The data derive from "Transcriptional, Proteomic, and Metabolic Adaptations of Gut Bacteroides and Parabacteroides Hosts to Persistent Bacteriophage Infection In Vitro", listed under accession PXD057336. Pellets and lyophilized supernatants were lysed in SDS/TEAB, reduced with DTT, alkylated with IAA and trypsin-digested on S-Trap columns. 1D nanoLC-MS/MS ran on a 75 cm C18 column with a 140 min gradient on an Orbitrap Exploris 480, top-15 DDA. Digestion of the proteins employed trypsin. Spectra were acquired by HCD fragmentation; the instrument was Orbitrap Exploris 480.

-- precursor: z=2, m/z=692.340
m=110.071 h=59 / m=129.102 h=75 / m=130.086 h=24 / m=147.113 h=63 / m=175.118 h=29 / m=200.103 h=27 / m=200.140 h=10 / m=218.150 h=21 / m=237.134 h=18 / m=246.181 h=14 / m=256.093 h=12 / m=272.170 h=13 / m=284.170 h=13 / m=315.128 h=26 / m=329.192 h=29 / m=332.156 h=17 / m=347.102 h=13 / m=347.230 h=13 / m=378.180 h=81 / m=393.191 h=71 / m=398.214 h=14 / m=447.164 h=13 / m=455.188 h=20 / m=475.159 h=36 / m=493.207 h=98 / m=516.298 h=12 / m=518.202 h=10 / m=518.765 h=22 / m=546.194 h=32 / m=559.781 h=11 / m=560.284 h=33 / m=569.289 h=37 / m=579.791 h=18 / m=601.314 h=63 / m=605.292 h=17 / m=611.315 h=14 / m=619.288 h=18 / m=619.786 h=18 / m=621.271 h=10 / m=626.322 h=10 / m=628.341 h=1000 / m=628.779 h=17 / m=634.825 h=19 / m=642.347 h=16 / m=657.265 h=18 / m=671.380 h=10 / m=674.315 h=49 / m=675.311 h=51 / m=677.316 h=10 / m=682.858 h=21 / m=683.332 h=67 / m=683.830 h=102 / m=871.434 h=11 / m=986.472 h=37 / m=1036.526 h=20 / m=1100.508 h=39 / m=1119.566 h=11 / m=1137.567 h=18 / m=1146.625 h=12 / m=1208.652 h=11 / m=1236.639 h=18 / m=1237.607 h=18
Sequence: DALRGPFNDNHK
Est. probability: 0.90
Elemental formula: C59H90N20O19
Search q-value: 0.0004
From protein: Pullulanase (pulA, A0A6N2TBN0)
Order not shown by the fragments: A2-N8
Matched peaks: 147.113 = y1 +K, 284.170 = y2 +H, 398.214 = y3 +N, 634.825 = y11^2+, 871.434 = b8, 986.472 = b9 +D, 1100.508 = b10 +N, 619.288 = b11^2+ +H, 129.102 = y1-18, 130.086 = y1-17, 626.322 = y11-17^2+, 683.332 = precursor-18^2+, 683.830 = precursor-17^2+, 110.071 = imm. H, 619.786 = b11^2+ isotope